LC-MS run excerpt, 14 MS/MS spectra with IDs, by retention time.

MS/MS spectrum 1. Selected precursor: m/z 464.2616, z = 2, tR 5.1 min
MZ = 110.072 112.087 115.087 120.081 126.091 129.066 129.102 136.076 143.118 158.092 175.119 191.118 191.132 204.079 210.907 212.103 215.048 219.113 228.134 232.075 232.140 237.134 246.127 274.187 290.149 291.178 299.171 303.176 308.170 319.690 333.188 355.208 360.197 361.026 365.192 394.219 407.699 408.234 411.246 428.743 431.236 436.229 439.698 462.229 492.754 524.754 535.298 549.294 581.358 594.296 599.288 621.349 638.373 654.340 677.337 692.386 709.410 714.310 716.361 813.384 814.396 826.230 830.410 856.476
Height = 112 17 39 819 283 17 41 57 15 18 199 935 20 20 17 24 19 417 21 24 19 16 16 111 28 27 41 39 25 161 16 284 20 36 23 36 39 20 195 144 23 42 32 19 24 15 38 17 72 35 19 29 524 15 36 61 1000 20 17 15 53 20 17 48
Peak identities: y1 175.119 | y2 274.187 | y3 411.246 | y4(2+) 291.178 | y5 638.373 | y5(2+) 319.690 | y6 709.410 | y6(2+) 355.208 | y7 856.476 | y7(2+) 428.743 | b2 219.113 | b3 290.149 | b6 654.340 | y1-17 158.092 | y3-17 394.219 | y5-17 621.349 | y6-17 692.386 | a2 191.118 | internal AG 129.066 | internal GK(ac) 228.134 | internal HV 237.134 | internal AGK(ac) 299.171 | internal K(ac)H 308.170 | internal GK(ac)H 365.192 | internal AGK(ac)H 436.229 | immonium H 110.072 | immonium R-17 112.087 | immonium F 120.081 | immonium K(ac)-17 126.091 | immonium K(ac) 143.118
ID: AFAGK(ac)HVR
Estimated confidence: very high

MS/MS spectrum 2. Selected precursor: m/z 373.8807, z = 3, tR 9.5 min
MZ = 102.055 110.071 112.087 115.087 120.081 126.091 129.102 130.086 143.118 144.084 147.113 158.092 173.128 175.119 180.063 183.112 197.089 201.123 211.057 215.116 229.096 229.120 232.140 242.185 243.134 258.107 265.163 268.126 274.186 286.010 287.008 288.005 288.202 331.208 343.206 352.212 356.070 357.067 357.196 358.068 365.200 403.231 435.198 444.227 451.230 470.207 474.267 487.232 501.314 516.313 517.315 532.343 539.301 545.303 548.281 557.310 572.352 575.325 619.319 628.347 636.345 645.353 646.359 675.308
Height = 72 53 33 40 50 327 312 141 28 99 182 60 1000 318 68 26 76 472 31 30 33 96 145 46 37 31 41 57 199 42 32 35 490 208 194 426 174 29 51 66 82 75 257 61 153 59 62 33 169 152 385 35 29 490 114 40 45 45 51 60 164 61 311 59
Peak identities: y1 175.119 | y2 232.140 | y3 331.208 | y4 501.314 | y5 572.352 | b3 435.198 | b4 548.281 | b5 619.319 | y1-17 158.092 | y2-17 215.116 | immonium R-17 112.087 | immonium K(ac)-17 126.091 | immonium K(ac) 143.118
ID: RYDLAK(ac)VGR
Estimated confidence: very high

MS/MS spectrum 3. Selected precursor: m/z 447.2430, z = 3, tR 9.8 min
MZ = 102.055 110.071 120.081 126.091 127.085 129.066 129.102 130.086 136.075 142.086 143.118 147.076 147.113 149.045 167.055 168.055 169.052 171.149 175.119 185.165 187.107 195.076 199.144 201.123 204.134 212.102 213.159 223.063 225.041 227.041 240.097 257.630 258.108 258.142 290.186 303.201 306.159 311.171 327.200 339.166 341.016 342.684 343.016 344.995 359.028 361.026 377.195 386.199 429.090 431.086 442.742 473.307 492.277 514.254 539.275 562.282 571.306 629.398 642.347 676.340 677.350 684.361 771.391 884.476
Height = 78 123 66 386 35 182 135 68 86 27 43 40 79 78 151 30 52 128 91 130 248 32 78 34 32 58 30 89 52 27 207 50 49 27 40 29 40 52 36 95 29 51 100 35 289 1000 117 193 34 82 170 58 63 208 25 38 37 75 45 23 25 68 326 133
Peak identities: y1 175.119 | y2 306.159 | y3 377.195 | y4 514.254 | y4(2+) 257.630 | y5 684.361 | y5(2+) 342.684 | y6 771.391 | y6(2+) 386.199 | y7 884.476 | y7(2+) 442.742 | y8(2+) 492.277 | b2 258.108 | b2-18 240.097 | b3-18 339.166 | a1 102.055 | internal QVV 327.200 | immonium H 110.071 | immonium K(ac)-17 126.091 | immonium K(ac) 143.118
ID: EQVVISK(ac)HAMR
Estimated confidence: very high

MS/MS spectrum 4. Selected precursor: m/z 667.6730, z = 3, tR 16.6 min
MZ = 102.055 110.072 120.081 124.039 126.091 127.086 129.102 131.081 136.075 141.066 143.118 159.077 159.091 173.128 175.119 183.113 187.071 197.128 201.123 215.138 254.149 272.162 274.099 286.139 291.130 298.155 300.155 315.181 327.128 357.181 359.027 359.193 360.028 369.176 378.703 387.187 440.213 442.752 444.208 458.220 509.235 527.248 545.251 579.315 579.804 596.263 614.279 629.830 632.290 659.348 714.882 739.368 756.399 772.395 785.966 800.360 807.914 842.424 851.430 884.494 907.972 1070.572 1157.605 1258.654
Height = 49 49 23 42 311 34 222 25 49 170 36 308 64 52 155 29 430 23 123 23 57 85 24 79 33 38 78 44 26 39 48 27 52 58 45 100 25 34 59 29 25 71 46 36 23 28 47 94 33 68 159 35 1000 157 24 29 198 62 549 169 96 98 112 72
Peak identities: y1 175.119 | y6 659.348 | y7 756.399 | y7(2+) 378.703 | y8 884.494 | y8(2+) 442.752 | y9 1070.572 | y10 1157.605 | y11 1258.654 | y11(2+) 629.830 | y12(2+) 714.882 | y13(2+) 772.395 | y14(2+) 807.914 | y15(2+) 851.430 | y16(2+) 907.972 | b2 187.071 | b3 300.155 | b4 387.187 | b5 458.220 | y7-17 739.368 | y15-18(2+) 842.424 | b4-18 369.176 | b5-18 440.213 | a2 159.077 | a3 272.162 | a4 359.193 | internal IS-28 173.128 | internal IS-18 183.113 | internal IS 201.123 | internal DK(ac) 286.139 | internal WK 315.181 | internal SADK(ac) 444.208 | immonium E 102.055 | immonium K(ac)-17 126.091 | immonium K(ac) 143.118 | immonium W 159.091
ID: GEISADK(ac)TSWKPGGQLER
Estimated confidence: very high

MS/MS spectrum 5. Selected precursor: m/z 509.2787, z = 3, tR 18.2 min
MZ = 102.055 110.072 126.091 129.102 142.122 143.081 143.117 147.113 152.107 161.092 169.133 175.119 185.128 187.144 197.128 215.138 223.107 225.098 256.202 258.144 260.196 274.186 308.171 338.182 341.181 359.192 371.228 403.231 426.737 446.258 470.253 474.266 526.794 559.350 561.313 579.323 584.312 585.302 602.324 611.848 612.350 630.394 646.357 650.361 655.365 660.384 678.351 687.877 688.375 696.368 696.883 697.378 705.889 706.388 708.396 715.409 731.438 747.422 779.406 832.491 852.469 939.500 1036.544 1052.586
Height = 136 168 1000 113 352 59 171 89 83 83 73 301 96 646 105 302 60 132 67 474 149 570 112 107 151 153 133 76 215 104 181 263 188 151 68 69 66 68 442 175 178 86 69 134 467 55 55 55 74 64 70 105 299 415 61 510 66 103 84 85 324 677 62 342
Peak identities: y1 147.113 | y2 260.196 | y4 446.258 | y5 559.350 | y6 660.384 | y7 747.422 | y13(2+) 678.351 | b2 308.171 | b5 579.323 | b6 650.361 | b7 779.406 | y1-18 129.102 | b5-18 561.313 | a1 143.117 | immonium E 102.055 | immonium H 110.072 | immonium K(ac)-17 126.091
ID: K(ac)HGLTAESTLADLK
Estimated confidence: high

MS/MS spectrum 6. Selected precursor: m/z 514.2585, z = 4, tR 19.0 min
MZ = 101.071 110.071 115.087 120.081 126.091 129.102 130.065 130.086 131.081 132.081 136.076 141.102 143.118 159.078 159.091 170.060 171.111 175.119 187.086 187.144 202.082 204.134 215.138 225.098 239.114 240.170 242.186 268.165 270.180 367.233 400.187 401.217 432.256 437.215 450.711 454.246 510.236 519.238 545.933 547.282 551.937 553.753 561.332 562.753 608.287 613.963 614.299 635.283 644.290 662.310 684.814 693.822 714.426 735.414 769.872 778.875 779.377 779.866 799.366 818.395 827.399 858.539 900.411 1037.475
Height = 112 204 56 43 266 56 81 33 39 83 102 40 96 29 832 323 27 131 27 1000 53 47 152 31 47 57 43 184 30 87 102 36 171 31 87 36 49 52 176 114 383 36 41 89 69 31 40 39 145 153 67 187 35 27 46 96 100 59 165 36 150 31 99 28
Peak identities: y1 175.119 | y4 432.256 | y5 547.282 | y6 662.310 | y7 799.366 | y7(2+) 400.187 | y8 900.411 | y8(2+) 450.711 | y9 1037.475 | y9(2+) 519.238 | y10(2+) 562.753 | y11(2+) 644.290 | y12(2+) 693.822 | y13(2+) 778.875 | y14(2+) 827.399 | y14(3+) 551.937 | y15(3+) 613.963 | b2 215.138 | b3 401.217 | y9-18(2+) 510.236 | y10-18(2+) 553.753 | y11-18(2+) 635.283 | y12-18(2+) 684.814 | y13-18(2+) 769.872 | y14-18(2+) 818.395 | a2 187.144 | internal SH 225.098 | internal HT 239.114 | internal PK(ac)-28 240.170 | internal K(ac)V-28 242.186 | internal PK(ac) 268.165 | internal K(ac)V 270.180 | internal PK(ac)V 367.233 | internal WPK(ac) 454.246 | immonium H 110.071 | immonium K(ac)-17 126.091 | immonium Y 136.076 | immonium K(ac) 143.118 | immonium W 159.091 | y15(3+) isotope 614.299 | y13(2+) isotope 779.377
ID: TLWPK(ac)VYSHTHDDGTVR
Estimated confidence: very high

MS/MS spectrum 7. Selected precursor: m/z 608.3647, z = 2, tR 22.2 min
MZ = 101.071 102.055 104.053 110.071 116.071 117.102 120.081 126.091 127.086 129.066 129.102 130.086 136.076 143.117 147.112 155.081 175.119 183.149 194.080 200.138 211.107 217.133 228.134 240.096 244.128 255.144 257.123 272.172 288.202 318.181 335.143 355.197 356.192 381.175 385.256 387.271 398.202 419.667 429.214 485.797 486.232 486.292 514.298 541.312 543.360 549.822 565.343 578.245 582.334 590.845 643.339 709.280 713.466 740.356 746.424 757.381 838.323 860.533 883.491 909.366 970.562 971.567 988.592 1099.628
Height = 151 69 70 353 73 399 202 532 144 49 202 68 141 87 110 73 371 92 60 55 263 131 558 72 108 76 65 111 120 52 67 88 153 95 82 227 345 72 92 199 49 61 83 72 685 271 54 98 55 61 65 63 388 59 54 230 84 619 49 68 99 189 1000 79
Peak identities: y1 175.119 | y2 288.202 | y3 387.271 | y5 543.360 | y6 713.466 | y7 860.533 | y8 988.592 | b2 228.134 | b3 356.192 | y8-17 971.567 | y8-17(2+) 486.292 | y9-17 1099.628 | b2-17 211.107 | b4-17 486.232 | a2 200.138 | internal QQ 257.123 | internal FK(ac) 318.181 | immonium Q 101.071 | immonium F 120.081 | immonium K(ac)-17 126.091 | immonium K(ac) 143.117
ID: VQQFK(ac)GVVIR
Estimated confidence: very high

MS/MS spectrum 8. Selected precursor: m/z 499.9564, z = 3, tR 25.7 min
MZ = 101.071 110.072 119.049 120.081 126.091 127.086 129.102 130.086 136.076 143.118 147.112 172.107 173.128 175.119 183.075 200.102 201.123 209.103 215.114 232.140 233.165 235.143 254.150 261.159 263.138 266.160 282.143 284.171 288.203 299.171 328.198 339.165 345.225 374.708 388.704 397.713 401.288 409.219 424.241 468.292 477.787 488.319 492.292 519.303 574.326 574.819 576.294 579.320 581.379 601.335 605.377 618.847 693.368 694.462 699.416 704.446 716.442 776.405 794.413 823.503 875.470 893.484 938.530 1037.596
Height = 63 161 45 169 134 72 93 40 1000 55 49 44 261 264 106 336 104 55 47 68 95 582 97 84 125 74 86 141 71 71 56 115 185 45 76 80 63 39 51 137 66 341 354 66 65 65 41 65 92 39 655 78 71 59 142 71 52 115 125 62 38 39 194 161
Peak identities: y1 175.119 | y2 232.140 | y3 345.225 | y4 492.292 | y5 605.377 | y6 704.446 | b2 201.123 | b4 409.219 | b5 579.320 | b6 693.368 | b7 794.413 | b7(2+) 397.713 | b8 893.484 | y2-17 215.114 | y3-17 328.198 | b3-18 254.150 | b7-18 776.405 | b7-18(2+) 388.704 | b8-18 875.470 | a2 173.128 | immonium H 110.072 | immonium F 120.081 | immonium K(ac)-17 126.091 | immonium K(ac) 143.118
ID: SLAHK(ac)NTVLFLGR
Estimated confidence: very high

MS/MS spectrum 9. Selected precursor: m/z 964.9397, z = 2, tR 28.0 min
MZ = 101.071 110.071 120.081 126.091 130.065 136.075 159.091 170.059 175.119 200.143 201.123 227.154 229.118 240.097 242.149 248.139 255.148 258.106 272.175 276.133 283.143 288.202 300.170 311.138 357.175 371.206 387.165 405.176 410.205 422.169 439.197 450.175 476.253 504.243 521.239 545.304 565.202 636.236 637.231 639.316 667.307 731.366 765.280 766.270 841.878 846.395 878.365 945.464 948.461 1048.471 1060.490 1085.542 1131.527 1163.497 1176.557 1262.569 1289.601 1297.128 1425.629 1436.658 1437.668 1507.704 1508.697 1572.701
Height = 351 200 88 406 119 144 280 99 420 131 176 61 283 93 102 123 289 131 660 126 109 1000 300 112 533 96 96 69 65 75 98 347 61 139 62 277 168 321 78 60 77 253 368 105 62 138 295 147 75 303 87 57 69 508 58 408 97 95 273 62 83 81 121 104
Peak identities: y1 175.119 | y3 450.175 | y4 565.202 | y5 636.236 | y6 765.280 | y7 878.365 | y8 1048.471 | y9 1163.497 | y10 1262.569 | y11 1425.629 | y12 1572.701 | b2 229.118 | b3 357.175 | b4 504.243 | b5 667.307 | y13-18(2+) 841.878 | a2 201.123 | a4 476.253 | a5 639.316 | internal EQ-18 240.097 | internal QF-28 248.139 | internal EQ 258.106 | internal QF 276.133 | internal FY-28 283.143 | internal FY 311.138 | internal EQF-18 387.165 | internal EQF 405.176 | internal FYV 410.205 | internal QFY 439.197 | immonium Q 101.071 | immonium F 120.081 | immonium K(ac)-17 126.091 | immonium Y 136.075
ID: VEQFYVDK(ac)LEADC(cam)DR
Estimated confidence: very high

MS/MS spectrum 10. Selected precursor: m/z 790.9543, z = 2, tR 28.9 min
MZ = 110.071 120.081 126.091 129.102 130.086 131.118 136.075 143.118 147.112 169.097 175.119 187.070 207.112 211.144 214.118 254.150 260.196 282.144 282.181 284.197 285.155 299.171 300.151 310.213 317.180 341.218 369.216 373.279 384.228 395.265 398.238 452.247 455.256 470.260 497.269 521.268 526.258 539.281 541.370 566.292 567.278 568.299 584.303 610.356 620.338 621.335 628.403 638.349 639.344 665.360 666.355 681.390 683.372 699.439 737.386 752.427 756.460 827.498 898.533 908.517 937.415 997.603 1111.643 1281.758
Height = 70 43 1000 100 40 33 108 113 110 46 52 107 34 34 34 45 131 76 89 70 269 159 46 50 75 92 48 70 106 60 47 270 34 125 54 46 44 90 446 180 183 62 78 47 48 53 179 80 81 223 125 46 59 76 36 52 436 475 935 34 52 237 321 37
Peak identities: y1 147.112 | y2 260.196 | y3 373.279 | y5 541.370 | y6 628.403 | y7 699.439 | y8 756.460 | y9 827.498 | y10 898.533 | y11 997.603 | y12 1111.643 | y13 1281.758 | b2 187.070 | b3 300.151 | b4 470.260 | b5 584.303 | b6 683.372 | y1-18 129.102 | y1-17 130.086 | b3-18 282.144 | b4-18 452.247 | b5-18 566.292 | b5-17 567.278 | b6-18 665.360 | b7-17 737.386 | internal PA 169.097 | internal NV 214.118 | internal PAL 282.181 | internal LK(ac) 284.197 | internal K(ac)N 285.155 | internal VAAG 299.171 | internal GLK(ac) 341.218 | internal PALL 395.265 | internal LK(ac)N 398.238 | immonium K(ac)-17 126.091 | immonium K(ac) 143.118
ID: EGLK(ac)NVAAGASPALLK
Estimated confidence: very high

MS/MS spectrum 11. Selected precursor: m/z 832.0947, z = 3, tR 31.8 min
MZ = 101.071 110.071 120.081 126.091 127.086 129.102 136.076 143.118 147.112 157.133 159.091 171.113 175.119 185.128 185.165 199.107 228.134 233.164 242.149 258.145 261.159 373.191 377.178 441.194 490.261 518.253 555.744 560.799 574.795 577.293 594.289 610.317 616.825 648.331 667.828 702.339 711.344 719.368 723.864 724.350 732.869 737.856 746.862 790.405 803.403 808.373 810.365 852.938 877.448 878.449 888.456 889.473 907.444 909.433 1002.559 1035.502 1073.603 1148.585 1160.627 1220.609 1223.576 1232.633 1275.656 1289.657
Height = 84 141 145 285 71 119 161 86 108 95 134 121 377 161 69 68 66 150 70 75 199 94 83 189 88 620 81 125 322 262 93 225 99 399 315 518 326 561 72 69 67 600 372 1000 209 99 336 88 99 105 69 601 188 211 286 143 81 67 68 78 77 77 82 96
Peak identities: y1 175.119 | y3 377.178 | y4 490.261 | y5 577.293 | y6 648.331 | y7 719.368 | y8 790.405 | y9 889.473 | y10 1002.559 | y11 1073.603 | y12 1160.627 | y13 1275.656 | b6 808.373 | b7 907.444 | b8 1035.502 | b8(2+) 518.253 | b9 1148.585 | b9(2+) 574.795 | b10(2+) 610.317 | b11(2+) 667.828 | b12(2+) 711.344 | b13(2+) 746.862 | b14(2+) 803.403 | b15(2+) 852.938 | b16(2+) 888.456 | y7-17 702.339 | b13-18(2+) 737.856 | internal IA-28 157.133 | internal VA 171.113 | internal IA 185.128 | internal VQ 228.134 | internal QI 242.149 | immonium Q 101.071 | immonium H 110.071 | immonium K(ac)-17 126.091 | immonium Y 136.076 | immonium K(ac) 143.118
ID: YEAHHK(ac)VQIADSALVAAASLSDR
Estimated confidence: very high

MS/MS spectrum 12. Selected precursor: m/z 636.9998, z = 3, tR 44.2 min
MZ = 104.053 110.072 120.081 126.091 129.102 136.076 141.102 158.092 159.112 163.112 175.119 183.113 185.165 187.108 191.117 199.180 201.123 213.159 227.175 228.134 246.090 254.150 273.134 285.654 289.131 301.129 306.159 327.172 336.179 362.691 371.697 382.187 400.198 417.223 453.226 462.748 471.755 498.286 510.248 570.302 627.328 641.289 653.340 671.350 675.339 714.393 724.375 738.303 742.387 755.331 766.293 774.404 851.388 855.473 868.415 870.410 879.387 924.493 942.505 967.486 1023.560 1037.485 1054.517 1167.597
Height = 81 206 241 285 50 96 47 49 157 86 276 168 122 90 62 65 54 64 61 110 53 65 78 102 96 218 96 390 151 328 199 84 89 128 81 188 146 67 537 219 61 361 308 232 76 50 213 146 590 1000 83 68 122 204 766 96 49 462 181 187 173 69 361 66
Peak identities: y1 175.119 | y2 306.159 | y3 453.226 | y4 510.248 | y5 641.289 | y6 755.331 | y7 868.415 | y8 967.486 | y9 1054.517 | y10 1167.597 | b2 301.129 | b3 400.198 | b4 570.302 | b4(2+) 285.654 | b5 671.350 | b5(2+) 336.179 | b6 742.387 | b6(2+) 371.697 | b7 855.473 | b8 942.505 | b8(2+) 471.755 | y1-17 158.092 | y2-17 289.131 | y6-17 738.303 | y7-17 851.388 | y9-17 1037.485 | b3-18 382.187 | b5-18 653.340 | b5-18(2+) 327.172 | b6-18 724.375 | b6-18(2+) 362.691 | b8-18 924.493 | b8-18(2+) 462.748 | b9-18 1023.560 | a2 273.134 | a6 714.393 | internal SV-28 159.112 | internal LS-18 183.113 | internal VL-28 185.165 | internal SV 187.108 | internal LS 201.123 | internal VL 213.159 | internal LN 228.134 | internal NM 246.090 | immonium M 104.053 | immonium H 110.072 | immonium F 120.081 | immonium K(ac)-17 126.091 | immonium Y 136.076
ID: HYVK(ac)TALSVLNMGFMR
Estimated confidence: very high

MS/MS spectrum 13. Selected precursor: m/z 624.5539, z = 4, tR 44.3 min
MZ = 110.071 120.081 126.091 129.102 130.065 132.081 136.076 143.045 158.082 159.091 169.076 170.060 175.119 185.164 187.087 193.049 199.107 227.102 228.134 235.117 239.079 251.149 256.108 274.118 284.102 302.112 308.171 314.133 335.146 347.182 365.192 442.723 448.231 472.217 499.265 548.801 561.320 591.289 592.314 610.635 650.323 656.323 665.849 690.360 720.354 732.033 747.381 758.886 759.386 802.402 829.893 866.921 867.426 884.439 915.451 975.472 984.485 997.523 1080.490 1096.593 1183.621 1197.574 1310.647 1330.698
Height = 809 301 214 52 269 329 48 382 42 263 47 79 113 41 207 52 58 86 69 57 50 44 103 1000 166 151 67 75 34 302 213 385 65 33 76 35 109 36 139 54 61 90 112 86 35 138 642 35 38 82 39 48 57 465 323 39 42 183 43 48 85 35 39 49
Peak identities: y1 175.119 | y2 335.146 | y3 448.231 | y4 561.320 | y5 690.360 | y6 747.381 | y7 884.439 | y7(2+) 442.723 | y8 997.523 | y8(2+) 499.265 | y9 1096.593 | y9(2+) 548.801 | y10 1183.621 | y10(2+) 592.314 | y11 1330.698 | y11(2+) 665.849 | y12(2+) 758.886 | y13(2+) 802.402 | y14(2+) 866.921 | y15(2+) 915.451 | y15(3+) 610.635 | y16(3+) 656.323 | y18(3+) 732.033 | b2 302.112 | y6-18(2+) 365.192 | y16-17(2+) 975.472 | b2-18 284.102 | a2 274.118 | internal PE-28 199.107 | internal PE 227.102 | internal GK(ac) 228.134 | internal HP 235.117 | internal LH 251.149 | internal K(ac)H 308.171 | internal PES 314.133 | immonium H 110.071 | immonium F 120.081 | immonium K(ac)-17 126.091 | immonium W 159.091 | y12(2+) isotope 759.386 | y14(2+) isotope 867.426
ID: DWGK(ac)HPESWFSVLHGEILC(cam)R
Estimated confidence: very high

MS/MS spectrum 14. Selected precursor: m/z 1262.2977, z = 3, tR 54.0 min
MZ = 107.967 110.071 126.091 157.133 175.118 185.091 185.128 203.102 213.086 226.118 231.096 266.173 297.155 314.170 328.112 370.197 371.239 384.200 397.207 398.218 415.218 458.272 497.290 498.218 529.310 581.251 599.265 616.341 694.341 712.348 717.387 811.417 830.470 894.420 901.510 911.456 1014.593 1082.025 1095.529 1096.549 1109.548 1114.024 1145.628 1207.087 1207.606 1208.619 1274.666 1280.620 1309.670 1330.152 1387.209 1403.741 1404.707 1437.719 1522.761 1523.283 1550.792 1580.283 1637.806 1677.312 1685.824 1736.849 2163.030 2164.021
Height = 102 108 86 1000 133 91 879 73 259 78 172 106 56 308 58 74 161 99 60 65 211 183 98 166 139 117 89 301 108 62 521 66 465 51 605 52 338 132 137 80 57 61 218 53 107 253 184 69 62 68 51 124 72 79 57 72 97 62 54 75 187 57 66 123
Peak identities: y1 175.118 | y3 371.239 | y4 458.272 | y5 529.310 | y6 616.341 | y7 717.387 | y8 830.470 | y9 901.510 | y10 1014.593 | y11 1145.628 | y12 1274.666 | y14 1550.792 | y20 2163.030 | y20(2+) 1082.025 | y22(2+) 1207.087 | y23(2+) 1280.620 | y24(2+) 1330.152 | y30(2+) 1685.824 | b2 185.128 | b3 314.170 | b4 415.218 | y30-17(2+) 1677.312 | b4-18 397.207 | b8-18 894.420 | b10-17 1109.548 | b11-18 1207.606 | b11-17 1208.619 | a2 157.133 | internal SP 185.091 | internal ET-28 203.102 | internal PD 213.086 | internal PQ 226.118 | internal ET 231.096 | internal PQA 297.155 | internal PDD 328.112 | internal VFH 384.200 | internal FHL 398.218 | internal IVFH 497.290 | internal PDDK(ac) 498.218 | internal PDDK(ac)T 599.265 | internal PDDK(ac)TI 712.348 | immonium H 110.071 | immonium K(ac)-17 126.091 | y20 isotope 2164.021
ID: AIETPDDK(ac)TIVFHLPQANSDFEEMLALTSASPVR
Estimated confidence: very high

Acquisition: The sample under study is from Streptomyces coelicolor. The study maps lysine acetylation and succinylation in Streptomyces coelicolor and tests how deleting the sirtuin-type deacylases CobB1 and CobB2 changes them. Wild type was profiled for the acetylome, and wild type, ∆SccobB1 and ∆SccobB2 were quantified in three biological replicates after antibody enrichment of acetylated or succinylated peptides. Conditions of this sample: strain: M145; material: mycelium cells; medium: TSB with 50 mM glucose; time: log phase, 2 days. Protein digestion was performed with trypsin. For these measurements the instrument was Q Exactive HF-X and fragmentation was done by HCD.